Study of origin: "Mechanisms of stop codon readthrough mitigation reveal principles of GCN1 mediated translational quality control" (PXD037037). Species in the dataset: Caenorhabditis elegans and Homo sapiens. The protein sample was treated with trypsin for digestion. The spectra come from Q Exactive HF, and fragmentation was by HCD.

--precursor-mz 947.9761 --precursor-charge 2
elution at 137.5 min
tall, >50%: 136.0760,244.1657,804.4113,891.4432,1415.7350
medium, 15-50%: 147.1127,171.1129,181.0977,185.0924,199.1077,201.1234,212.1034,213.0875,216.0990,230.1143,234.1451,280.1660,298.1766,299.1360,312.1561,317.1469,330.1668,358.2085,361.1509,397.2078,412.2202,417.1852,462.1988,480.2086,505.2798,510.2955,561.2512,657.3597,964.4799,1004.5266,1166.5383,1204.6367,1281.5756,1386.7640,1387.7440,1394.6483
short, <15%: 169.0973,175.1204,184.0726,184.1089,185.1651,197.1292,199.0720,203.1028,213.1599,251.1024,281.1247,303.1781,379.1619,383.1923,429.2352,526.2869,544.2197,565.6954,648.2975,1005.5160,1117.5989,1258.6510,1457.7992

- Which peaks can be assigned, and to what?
  1415.74 = y13; 804.41 = y7; 136.08 = imm(Y); 244.17 = y2; 891.44 = y8; 280.17 = internal LSP-H2O; 1004.53 = y9; 298.18 = internal LSP; 299.14 = internal PNS; 147.11 = y1; 358.21 = y3; 361.15 = b3-H2O; 317.15 = internal SQT; 480.21 = b4; 462.20 = b4-H2O; 1204.64 = y11; 561.25 = internal PAMFN; 505.28 = y4; 412.22 = internal PNSL; 379.16 = b3; 251.10 = b2; 1117.60 = y10; 281.12 = internal PNS-H2O

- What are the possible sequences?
  YSQTPNSLLSPAMFNPK
Conf.: 99%
Other candidates: n/a

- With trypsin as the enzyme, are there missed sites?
  None were missed.

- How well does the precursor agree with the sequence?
  The error is +4.3 ppm, given a calculated m/z of 947.9720.